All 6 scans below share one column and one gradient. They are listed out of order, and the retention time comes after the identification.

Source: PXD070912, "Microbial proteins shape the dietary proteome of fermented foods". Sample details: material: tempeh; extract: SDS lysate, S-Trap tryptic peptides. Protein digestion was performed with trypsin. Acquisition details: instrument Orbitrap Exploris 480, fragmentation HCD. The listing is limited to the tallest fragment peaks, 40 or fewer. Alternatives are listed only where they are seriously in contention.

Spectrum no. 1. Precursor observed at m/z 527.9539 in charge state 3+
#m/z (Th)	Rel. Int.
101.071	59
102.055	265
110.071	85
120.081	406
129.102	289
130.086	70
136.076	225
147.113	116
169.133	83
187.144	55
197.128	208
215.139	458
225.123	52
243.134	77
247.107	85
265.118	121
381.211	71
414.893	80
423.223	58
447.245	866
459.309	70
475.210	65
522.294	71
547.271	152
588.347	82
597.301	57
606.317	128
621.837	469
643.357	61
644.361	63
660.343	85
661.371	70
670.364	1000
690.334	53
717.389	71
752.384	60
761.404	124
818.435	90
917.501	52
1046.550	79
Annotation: 670.364 y12²⁺, 447.245 y12³⁺, 621.837 y11²⁺, 215.139 a2, 129.102 y1-H2O, 102.055 a1, 197.128 PV internal, 147.113 y1, 818.435 y7, 169.133 PV-CO internal, 588.347 y5, 414.893 y11³⁺, 1046.550 y9, 243.134 b2, 522.294 PPVEV internal, 717.389 y6, 130.086 y1-NH3, 423.223 PPVE internal, 917.501 y8, 225.123 b2-H2O
Best candidate: ELPPVEVTEEGVRK 0.99
Recorded at 55.5 min

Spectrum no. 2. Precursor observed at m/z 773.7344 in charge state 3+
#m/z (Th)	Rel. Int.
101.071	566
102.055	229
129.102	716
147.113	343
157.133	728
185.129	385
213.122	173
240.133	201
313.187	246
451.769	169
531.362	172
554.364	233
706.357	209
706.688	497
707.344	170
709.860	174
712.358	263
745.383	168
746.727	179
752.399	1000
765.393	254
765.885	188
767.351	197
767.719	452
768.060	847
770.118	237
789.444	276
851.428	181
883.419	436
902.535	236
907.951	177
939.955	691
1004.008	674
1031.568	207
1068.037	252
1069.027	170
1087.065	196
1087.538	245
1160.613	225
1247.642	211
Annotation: 752.399 precursor-CH4SO³⁺, 768.060 precursor-NH3³⁺, 157.133 a2, 129.102 y1-H2O, 939.955 y15²⁺, 1004.008 y16²⁺, 101.071 imm. Q, 767.719 precursor-H2O³⁺, 883.419 y14²⁺, 185.129 b2, 147.113 y1, 789.444 y6, 712.358 y17³⁺, 1068.037 y17²⁺, 313.187 b3, 902.535 y7, 554.364 b5, 102.055 imm. E, 1160.613 y9, 1247.642 y10, 1031.568 y8, 1087.065 b18²⁺, 765.885 b13²⁺, 531.362 y4, 451.769 y7²⁺, 745.383 y12²⁺
Best candidate: ALQKIM(+15.99)ENQSEELEEKQKK 0.99
Recorded at 35.9 min

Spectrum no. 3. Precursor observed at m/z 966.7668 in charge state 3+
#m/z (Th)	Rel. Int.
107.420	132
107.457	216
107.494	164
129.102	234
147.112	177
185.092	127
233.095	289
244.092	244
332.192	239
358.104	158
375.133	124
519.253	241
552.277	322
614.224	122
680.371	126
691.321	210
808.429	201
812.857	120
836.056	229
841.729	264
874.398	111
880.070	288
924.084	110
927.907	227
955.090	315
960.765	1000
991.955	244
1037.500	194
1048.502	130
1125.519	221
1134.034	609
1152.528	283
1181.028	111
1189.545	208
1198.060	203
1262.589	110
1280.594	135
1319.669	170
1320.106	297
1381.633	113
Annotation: 960.765 precursor-H2O³⁺, 1134.034 y21²⁺, 552.277 y6, 233.095 a2, 880.070 y24³⁺, 1152.528 y11, 841.729 y23³⁺, 991.955 y18²⁺, 244.092 DQ internal, 519.253 y10²⁺, 332.192 y4, 129.102 y1-H2O, 927.907 y17²⁺, 1125.519 y21-NH3²⁺, 691.321 y13²⁺, 1189.545 y22-NH3²⁺, 1198.060 y22²⁺, 808.429 y8, 1037.500 y10, 147.112 y1, 358.104 b3-H2O, 1280.594 y12, 1048.502 y19²⁺, 680.371 y7, 375.133 MDQ internal, 614.224 b5-H2O, 812.857 y15²⁺, 1381.633 y13
Best candidate: EMDQQGNLKTENETQDNDQKGYGGAK 0.99
Recorded at 36.2 min

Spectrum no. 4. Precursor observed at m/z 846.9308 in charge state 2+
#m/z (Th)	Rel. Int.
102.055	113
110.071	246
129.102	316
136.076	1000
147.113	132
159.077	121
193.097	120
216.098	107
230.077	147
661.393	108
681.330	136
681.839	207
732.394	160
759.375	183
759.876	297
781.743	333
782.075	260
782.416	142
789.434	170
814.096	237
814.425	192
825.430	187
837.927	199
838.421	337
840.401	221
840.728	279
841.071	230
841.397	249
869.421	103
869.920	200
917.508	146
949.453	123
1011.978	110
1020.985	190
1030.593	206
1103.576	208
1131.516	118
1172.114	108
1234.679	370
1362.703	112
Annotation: 1234.679 y11, 838.421 precursor-NH3²⁺, 129.102 y1-H2O, 1030.593 y9, 837.927 precursor-H2O²⁺, 789.434 y7, 732.394 y13²⁺, 230.077 b2, 917.508 y8, 147.113 y1, 102.055 imm. E, 661.393 y6
Best candidate: DNTQGFLQQTGEKVK 0.99
Recorded at 50.3 min

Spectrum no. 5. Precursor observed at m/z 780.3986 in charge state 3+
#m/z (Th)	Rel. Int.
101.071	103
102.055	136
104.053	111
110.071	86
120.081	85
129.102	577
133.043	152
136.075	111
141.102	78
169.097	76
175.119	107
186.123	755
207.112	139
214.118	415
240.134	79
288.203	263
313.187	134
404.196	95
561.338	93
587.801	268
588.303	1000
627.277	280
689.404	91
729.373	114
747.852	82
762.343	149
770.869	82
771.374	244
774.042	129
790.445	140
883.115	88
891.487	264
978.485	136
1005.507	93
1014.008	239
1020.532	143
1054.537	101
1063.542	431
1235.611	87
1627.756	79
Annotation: 186.123 a2, 1063.542 y20²⁺, 214.118 b2, 891.487 y8, 1014.008 y19²⁺, 1020.532 y9, 790.445 y7, 978.485 y18²⁺, 102.055 imm. E, 313.187 b3, 136.075 imm. Y, 175.119 y1, 101.071 imm. Q, 1054.537 y20-H2O²⁺, 1005.507 y19-NH3²⁺, 561.338 y5, 689.404 y6, 1235.611 y11, 1627.756 y15
Best candidate: NVVASKLGYGDNTETTQTTLAR 0.99
Recorded at 54.6 min

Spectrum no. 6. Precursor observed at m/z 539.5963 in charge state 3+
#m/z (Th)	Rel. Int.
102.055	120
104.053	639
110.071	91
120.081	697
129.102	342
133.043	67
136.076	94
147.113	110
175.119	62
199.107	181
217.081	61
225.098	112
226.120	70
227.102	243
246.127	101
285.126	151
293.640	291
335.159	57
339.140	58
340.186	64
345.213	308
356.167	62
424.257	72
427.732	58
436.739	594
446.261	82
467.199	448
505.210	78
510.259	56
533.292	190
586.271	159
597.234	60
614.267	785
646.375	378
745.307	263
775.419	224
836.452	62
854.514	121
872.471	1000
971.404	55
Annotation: 872.471 y8, 614.267 b5, 120.081 imm. F, 104.053 imm. M, 436.739 y8²⁺, 467.199 b4, 646.375 y6, 129.102 y1-H2O, 345.213 y3, 745.307 b6, 227.102 PE internal, 775.419 y7, 533.292 y5, 199.107 TP internal, 586.271 a5, 102.055 imm. E, 225.098 b2, 147.113 y1, 110.071 imm. H, 446.261 y4, 505.210 FMPE internal, 340.186 PEL internal, 339.140 b3, 427.732 y8-H2O²⁺, 971.404 b8
Best candidate: SHNQFMPELSTPTK 0.99
Recorded at 56.0 min